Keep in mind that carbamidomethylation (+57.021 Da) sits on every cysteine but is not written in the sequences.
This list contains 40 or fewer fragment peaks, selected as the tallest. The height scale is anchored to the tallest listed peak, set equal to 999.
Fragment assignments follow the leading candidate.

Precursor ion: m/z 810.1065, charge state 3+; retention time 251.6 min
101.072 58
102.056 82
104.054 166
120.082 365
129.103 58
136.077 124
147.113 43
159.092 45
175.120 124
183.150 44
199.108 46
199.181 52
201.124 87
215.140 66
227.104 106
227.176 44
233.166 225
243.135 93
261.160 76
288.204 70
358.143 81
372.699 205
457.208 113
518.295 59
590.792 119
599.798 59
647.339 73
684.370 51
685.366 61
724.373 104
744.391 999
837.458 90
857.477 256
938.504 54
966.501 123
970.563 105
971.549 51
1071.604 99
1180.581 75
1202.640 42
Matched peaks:
mz,ion
102.06,imm(E)
104.05,imm(M)
120.08,imm(F)
175.12,y1
199.11,int(PE-CO)
199.18,int(IL-CO)
215.14,int(TL)
227.10,int(PE)
227.18,int(IL)
233.17,a2
243.14,int(LE)
261.16,b2
288.20,y2
358.14,int(PEM)
372.70,y6++
518.30,y4
647.34,y5
744.39,y6
857.48,y7
970.56,y8
1071.60,y9
1202.64,y10
First choice: FIPEMVGPILEMTLIPETELR (99%)
Protein match: Dedicator of cytokinesis protein 1 (DOCK1, Q14185)
Taxon: Homo sapiens
Precursor neutral mass: 2427.298 Da
Order not fixed by the main ion series: F1-I2, P3-E11, T18-E19

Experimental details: Organism: Homo sapiens. Sample conditions: material: cell line; strain: TYKNU. The protein sample was treated with trypsin for digestion. Spectra were acquired by HCD fragmentation.